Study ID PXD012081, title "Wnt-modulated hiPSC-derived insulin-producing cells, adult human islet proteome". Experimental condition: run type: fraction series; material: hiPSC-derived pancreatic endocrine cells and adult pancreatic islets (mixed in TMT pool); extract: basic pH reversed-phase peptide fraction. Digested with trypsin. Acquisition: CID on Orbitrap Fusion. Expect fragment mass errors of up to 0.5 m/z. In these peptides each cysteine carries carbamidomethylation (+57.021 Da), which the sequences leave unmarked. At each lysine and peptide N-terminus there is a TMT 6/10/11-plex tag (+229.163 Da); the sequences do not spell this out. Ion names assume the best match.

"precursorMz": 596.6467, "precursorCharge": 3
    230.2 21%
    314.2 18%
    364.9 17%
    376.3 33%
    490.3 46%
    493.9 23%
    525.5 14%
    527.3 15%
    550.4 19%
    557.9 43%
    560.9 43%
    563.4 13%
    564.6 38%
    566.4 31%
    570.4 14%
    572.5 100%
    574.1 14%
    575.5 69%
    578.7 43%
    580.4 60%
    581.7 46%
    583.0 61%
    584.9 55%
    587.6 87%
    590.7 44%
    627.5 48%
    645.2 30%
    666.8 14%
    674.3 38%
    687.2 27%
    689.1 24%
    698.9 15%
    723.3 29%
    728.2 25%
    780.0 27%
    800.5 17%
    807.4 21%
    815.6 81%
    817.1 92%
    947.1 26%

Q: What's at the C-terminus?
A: Lysine (K).

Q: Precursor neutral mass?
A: Applying (m/z − 1.00728) × 3 yields 1786.918 Da.

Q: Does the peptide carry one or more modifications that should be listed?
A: Negative.

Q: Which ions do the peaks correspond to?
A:
ion	m/z
y8++	572.5
y3+	627.5
y2+	490.3
b8++	581.7
precursor-H2O+++	590.7
y1+	376.3
b3+	645.2
y10++	687.2
y4+	728.2
y4++	364.9
y8-H2O++	563.4

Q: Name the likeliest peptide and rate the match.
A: WNDMGNITHNK (secure)

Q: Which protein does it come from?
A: Tyrosine-protein phosphatase non-receptor type 14 (PTPN14, Q15678), residues 254 to 264.

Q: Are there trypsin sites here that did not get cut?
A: None present.